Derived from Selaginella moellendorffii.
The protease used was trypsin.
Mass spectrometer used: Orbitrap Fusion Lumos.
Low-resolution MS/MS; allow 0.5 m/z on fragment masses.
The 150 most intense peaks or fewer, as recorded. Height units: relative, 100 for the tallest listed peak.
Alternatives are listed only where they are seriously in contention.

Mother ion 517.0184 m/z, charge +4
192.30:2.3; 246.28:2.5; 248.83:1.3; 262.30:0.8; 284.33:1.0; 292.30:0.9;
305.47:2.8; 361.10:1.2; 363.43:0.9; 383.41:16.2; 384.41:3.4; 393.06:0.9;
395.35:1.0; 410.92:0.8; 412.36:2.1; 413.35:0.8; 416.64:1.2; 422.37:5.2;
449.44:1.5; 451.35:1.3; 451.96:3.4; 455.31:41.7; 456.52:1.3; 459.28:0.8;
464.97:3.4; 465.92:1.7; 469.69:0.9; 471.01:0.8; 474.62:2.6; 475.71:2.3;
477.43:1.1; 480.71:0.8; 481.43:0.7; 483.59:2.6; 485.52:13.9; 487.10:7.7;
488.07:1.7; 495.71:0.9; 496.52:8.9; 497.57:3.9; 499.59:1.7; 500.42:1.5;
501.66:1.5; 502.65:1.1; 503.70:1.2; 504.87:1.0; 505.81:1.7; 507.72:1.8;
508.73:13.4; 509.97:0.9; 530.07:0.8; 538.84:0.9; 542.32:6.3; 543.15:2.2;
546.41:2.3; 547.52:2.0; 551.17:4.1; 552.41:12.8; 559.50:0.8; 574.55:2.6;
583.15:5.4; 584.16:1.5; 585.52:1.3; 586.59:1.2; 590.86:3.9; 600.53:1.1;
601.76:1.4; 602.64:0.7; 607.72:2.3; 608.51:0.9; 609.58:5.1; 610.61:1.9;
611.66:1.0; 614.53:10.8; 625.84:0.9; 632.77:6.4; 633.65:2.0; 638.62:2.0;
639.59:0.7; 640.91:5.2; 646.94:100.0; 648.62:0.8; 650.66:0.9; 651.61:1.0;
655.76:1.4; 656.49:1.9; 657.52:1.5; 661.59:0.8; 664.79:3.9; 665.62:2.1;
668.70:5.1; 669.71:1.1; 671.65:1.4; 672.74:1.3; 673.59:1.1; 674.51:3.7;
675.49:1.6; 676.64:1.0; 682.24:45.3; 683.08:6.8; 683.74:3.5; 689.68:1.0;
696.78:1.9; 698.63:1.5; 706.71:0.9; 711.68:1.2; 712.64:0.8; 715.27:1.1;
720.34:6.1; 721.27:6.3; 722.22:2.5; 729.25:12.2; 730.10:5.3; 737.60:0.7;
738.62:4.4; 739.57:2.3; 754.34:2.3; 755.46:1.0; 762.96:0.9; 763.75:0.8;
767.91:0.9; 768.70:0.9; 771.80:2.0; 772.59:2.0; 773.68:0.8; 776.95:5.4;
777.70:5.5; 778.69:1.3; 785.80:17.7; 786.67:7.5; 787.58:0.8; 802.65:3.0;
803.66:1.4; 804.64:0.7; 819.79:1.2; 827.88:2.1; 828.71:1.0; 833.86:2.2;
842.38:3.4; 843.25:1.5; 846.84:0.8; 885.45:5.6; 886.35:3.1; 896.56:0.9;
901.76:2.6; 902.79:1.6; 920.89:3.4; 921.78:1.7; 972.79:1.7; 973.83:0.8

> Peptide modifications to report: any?
No modification to report.

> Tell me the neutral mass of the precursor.
2064.044 Da, which is the difference m/z − 1.00728 multiplied by 4.

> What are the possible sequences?
KPADFDKYQAYELIHAR
Confidence: very high, 99%

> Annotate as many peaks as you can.
785.80 = b13++; 383.41 = y3; 552.41 = y13+++; 729.25 = b12++; 496.52 = y4; 497.57 = y4 M+1; 384.41 = y3 M+1; 246.28 = y2; 412.36 = b4; 413.35 = b4 M+1

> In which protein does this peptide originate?
Chlorophyll a-b binding protein, chloroplastic (Lhcb5-1, D8S9D6), residues 99 to 115.